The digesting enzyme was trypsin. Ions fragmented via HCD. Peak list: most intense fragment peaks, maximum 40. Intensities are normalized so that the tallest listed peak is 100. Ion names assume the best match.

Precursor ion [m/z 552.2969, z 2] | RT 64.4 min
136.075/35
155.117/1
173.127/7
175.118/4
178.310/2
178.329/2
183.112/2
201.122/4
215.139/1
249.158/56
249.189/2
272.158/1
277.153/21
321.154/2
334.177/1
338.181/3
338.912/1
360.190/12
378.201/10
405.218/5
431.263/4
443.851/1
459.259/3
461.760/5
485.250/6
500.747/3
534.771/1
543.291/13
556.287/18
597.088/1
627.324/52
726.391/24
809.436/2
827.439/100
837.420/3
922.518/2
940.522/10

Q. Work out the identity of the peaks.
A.
ion	m/z
imm Y	136.075
int. TV-CO	173.127
y1	175.118
int. TV-H2O	183.112
int. TV	201.122
int. LT	215.139
a2	249.158
int. TVA	272.158
b2	277.153
y2-NH3	321.154
y2	338.181
b3-H2O	360.190
b3	378.201
y7-H2O(2+)	405.218
b4-H2O	459.259
y8-H2O(2+)	461.760
y3	485.250
precursor-H2O(2+)	543.291
y4	556.287
y5	627.324
y6	726.391
y7	827.439
y8-H2O	922.518
y8	940.522

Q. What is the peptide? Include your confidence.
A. YLTVAAFYR
P(correct): 0.99
Next best: nothing close

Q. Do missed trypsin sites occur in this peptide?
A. No.

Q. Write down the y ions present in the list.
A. y1, y2, y3, y4, y5, y6, y7 and y8.

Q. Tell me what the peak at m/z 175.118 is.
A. It is y1 at m/z 175.118: the last residue (R), charge 1+.